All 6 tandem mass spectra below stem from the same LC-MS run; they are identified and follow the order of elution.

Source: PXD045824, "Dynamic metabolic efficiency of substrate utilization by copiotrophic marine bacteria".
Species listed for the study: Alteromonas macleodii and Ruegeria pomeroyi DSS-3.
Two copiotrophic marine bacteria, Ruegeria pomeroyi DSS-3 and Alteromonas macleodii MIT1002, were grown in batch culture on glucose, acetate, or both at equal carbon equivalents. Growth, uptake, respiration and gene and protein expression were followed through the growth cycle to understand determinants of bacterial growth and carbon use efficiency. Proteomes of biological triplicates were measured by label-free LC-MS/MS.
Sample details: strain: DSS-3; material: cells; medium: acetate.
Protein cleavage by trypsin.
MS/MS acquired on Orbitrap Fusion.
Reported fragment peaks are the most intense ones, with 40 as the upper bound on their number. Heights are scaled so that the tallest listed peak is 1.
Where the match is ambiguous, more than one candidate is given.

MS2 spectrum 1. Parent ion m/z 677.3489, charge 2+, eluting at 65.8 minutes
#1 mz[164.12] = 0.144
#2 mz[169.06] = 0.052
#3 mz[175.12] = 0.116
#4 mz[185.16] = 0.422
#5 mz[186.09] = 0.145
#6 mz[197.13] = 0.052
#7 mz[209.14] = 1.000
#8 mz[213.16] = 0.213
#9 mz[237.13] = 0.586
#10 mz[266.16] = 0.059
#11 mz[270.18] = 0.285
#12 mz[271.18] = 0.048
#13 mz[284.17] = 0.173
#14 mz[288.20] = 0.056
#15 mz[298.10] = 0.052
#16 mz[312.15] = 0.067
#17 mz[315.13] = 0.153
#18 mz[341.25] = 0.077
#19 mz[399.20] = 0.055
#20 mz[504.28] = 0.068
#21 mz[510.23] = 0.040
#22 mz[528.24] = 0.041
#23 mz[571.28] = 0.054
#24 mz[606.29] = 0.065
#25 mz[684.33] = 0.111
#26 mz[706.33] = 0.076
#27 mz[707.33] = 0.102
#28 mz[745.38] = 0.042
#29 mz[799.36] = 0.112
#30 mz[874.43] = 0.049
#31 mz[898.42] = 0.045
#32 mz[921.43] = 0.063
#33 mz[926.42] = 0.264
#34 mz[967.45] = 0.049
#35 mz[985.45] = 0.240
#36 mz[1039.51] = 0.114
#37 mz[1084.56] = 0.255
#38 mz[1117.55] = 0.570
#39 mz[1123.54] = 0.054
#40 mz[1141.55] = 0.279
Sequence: VIGVSVDGVEDHK
Assignment confidence: 0.90
Calculated monoisotopic mass: 1352.6936 Da
Precursor error: -7.6 ppm
Matched intensity: 35%
What each peak is:
- a2, 185.16
- b3, 270.18
- y11, 1141.55
- y9, 985.45
- b2, 213.16
- y2, 284.17
- y7, 799.36
- y6, 684.33
- y2-H2O, 266.16
- y3, 399.20
- y11^2, 571.28
- y11-H2O, 1123.54
- y9-H2O, 967.45
- y8, 898.42
- y4, 528.24
- y4-H2O, 510.23
Apparently also in the isolation window: ANELGYSDSEIR (2+, m/z 677.32): y1 175.12, b2 186.09, y2 288.20, b3 315.13, y4 504.28, y6 706.33, y8 926.42

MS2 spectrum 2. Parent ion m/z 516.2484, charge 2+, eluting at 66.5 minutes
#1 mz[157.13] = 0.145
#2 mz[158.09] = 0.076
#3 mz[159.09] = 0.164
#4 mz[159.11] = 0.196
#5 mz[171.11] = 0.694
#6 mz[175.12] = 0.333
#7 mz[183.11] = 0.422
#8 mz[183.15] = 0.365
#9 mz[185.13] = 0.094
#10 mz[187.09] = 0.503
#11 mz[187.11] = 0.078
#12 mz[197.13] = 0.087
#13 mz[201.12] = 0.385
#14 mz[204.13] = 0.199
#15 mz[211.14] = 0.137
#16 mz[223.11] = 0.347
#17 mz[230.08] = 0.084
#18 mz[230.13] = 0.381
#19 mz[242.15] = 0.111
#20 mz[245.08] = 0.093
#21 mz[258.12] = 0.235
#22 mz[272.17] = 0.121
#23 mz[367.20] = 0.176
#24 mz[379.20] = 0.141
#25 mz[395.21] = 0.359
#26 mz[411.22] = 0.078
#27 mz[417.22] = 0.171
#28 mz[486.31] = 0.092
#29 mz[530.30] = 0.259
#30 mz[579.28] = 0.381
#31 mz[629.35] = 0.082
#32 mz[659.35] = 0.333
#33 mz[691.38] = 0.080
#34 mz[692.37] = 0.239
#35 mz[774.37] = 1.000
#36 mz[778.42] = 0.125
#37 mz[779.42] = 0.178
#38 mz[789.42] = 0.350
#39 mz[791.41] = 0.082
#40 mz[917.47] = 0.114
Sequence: AWDELNGAR
Assignment confidence: 0.99
Calculated monoisotopic mass: 1030.4832 Da
Precursor error: -0.9 ppm
Matched intensity: 31%
What each peak is:
- y7, 774.37
- a2, 230.13
- y1, 175.12
- y6, 659.35
- y5, 530.30
- b2, 258.12
- y4, 417.22
- immonium W, 159.09
- y1-NH3, 158.09
Apparently also in the isolation window: LGAPIAETMK (2+, m/z 515.78): b2 171.11, b3 242.15, y3 379.20, y5 579.28, y6 692.37, y7 789.42, y9 917.47

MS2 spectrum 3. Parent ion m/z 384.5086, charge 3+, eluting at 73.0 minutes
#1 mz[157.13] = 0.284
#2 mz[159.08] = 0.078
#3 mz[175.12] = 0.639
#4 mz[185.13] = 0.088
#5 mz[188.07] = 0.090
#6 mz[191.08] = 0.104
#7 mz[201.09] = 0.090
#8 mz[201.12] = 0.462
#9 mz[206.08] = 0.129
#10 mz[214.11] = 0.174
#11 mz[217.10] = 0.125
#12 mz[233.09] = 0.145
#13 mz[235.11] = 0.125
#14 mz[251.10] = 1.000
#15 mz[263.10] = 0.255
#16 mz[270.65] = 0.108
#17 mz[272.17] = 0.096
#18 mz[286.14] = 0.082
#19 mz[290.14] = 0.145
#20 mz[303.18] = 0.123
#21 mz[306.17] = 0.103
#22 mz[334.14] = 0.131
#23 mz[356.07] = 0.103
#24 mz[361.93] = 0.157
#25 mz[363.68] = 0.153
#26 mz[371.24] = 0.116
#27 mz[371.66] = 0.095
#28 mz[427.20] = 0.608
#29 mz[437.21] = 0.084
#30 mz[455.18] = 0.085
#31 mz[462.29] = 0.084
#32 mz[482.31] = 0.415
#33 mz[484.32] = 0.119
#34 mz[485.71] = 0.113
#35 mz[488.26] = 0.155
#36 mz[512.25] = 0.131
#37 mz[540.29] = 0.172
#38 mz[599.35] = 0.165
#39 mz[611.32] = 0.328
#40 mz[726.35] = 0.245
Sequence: DYFDAIHDR
Assignment confidence: 0.99
Calculated monoisotopic mass: 1150.5043 Da
Precursor error: -0.3 ppm
Matched intensity: 59%
What each peak is:
- a2, 251.10
- y1, 175.12
- y3, 427.20
- y5, 611.32
- internal AI-CO, 157.13
- internal FD, 263.10
- y6, 726.35
- y3^2, 214.11
- y4, 540.29
- y6^2, 363.68
- y2, 290.14
- internal FDA, 334.14
- internal FD-CO, 235.11
- y4^2, 270.65
- y5^2, 306.17
- internal AI, 185.13
- y7^2, 437.21

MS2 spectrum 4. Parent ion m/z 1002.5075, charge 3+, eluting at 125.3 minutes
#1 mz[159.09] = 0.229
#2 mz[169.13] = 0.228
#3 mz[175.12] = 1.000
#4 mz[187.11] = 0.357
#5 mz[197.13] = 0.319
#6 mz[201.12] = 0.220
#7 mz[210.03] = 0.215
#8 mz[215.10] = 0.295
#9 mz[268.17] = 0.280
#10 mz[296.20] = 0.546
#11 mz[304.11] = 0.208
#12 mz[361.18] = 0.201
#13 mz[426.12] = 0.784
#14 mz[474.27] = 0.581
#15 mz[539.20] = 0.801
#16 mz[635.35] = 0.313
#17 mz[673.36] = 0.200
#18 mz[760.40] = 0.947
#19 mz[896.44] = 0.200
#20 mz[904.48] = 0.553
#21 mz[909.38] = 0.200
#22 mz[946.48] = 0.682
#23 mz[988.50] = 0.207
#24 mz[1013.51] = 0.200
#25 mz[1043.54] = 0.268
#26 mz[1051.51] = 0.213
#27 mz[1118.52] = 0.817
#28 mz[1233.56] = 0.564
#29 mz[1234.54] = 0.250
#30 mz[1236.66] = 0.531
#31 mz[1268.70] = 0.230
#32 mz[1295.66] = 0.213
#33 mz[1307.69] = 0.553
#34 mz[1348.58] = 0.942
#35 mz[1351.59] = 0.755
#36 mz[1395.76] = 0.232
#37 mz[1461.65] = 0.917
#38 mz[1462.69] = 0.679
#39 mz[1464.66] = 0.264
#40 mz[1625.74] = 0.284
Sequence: TDSVYKPLPPGLLYLDDGDWSAQLADR
Assignment confidence: 0.90
Calculated monoisotopic mass: 3004.4818 Da
Precursor error: +6.3 ppm
Matched intensity: 51%
What each peak is:
- y1, 175.12
- y7, 760.40
- y12, 1348.58
- y13, 1461.65
- y10, 1118.52
- y8, 946.48
- y4, 474.27
- y11, 1233.56
- b8, 904.48
- internal SV, 187.11
- internal PGL, 268.17
- b12, 1268.70
- immonium W, 159.09
- y19^2, 1051.51
- b3, 304.11
- y3, 361.18
- y6, 673.36

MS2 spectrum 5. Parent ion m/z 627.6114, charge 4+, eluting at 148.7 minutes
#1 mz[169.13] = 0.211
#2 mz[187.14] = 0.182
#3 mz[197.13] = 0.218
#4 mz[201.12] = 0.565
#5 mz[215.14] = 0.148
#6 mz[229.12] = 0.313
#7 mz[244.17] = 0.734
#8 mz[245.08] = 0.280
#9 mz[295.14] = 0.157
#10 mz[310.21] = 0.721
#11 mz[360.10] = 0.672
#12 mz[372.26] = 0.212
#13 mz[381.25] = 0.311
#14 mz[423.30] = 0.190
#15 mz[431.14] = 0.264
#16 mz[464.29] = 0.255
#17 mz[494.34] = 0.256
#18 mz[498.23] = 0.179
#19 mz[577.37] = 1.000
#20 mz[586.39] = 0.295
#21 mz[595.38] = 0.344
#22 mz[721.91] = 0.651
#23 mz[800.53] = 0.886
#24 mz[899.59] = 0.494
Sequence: LPVLATLEDLDEDALVTILTKPK
Assignment confidence: 0.90
Calculated monoisotopic mass: 2506.4146 Da
Precursor error: +0.8 ppm
Matched intensity: 94%
What each peak is:
- b6-H2O, 577.37
- y7, 800.53
- y2, 244.17
- b3, 310.21
- internal DED, 360.10
- y13^2, 721.91
- internal VT, 201.12
- y8, 899.59
- b6, 595.38
- internal DL, 229.12
- internal PVLA, 381.25
- y5, 586.39
- internal ED, 245.08
- internal DEDA, 431.14
- b5, 494.34
- internal PV, 197.13
- y3, 372.26
- internal PV-CO, 169.13
- b4, 423.30
- internal TL-CO, 187.14
- internal TL, 215.14

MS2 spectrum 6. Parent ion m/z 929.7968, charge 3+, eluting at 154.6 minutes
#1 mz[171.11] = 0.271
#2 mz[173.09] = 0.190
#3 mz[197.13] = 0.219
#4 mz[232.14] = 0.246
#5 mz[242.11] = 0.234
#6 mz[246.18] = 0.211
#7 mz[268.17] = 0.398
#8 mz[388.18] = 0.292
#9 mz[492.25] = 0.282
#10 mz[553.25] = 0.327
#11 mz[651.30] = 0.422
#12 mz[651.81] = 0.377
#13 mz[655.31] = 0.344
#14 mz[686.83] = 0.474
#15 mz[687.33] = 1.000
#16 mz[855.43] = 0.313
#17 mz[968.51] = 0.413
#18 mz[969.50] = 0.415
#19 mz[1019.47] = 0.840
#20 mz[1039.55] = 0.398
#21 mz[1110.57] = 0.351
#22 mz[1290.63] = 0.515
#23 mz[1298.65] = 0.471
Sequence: TTGQTGVEMEALTAVSTAALTVYDMVK
Assignment confidence: 0.90
Calculated monoisotopic mass: 2786.3718 Da
Precursor error: -1.2 ppm
Matched intensity: 37%
What each peak is:
- y12, 1298.65
- y8, 968.51
- y9, 1039.55
- y10, 1110.57
- y5, 655.31
- y7, 855.43
- b4, 388.18
- y4, 492.25
- b3-H2O, 242.11
- y2, 246.18